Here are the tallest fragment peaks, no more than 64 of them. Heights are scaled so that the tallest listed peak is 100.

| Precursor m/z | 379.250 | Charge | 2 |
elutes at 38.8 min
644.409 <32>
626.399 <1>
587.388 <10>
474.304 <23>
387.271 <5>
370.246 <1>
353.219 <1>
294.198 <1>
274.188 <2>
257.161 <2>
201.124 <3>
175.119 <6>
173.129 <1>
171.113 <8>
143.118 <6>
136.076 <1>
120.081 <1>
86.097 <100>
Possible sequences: {"LGLSLVR": "fairly high, 90%", "IGISLVR": "very low, 10%"}
Leucine and isoleucine cannot be told apart here.
Modified residues: none | Elemental formula: C34H64N10O9 | Theoretical neutral mass: 756.4858 Da | Backbone bonds with an ion: 6 of 6 | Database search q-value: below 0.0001 | Species: Photorhabdus laumondii
Peak assignments, assuming the first:
644.409 <32> "y6"
626.399 <1> "y6-H2O"
587.388 <10> "y5"
474.304 <23> "y4"
387.271 <5> "y3"
370.246 <1> "p-H2O^2+"
353.219 <1> "b4-H2O"
294.198 <1> "y5^2+"
274.188 <2> "y2"
257.161 <2> "y2-NH3"
201.124 <3> "int. LS"
175.119 <6> "y1"
173.129 <1> "int. LS-CO"
171.113 <8> "b2"
143.118 <6> "a2"
136.076 <1> "?"
120.081 <1> "?"
86.097 <100> "Imm-L/I"

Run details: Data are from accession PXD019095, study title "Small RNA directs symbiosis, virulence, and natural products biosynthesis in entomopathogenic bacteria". Species sampled: Photorhabdus laumondii. Enzyme used for proteolysis: trypsin. Instrument of acquisition: Q Exactive.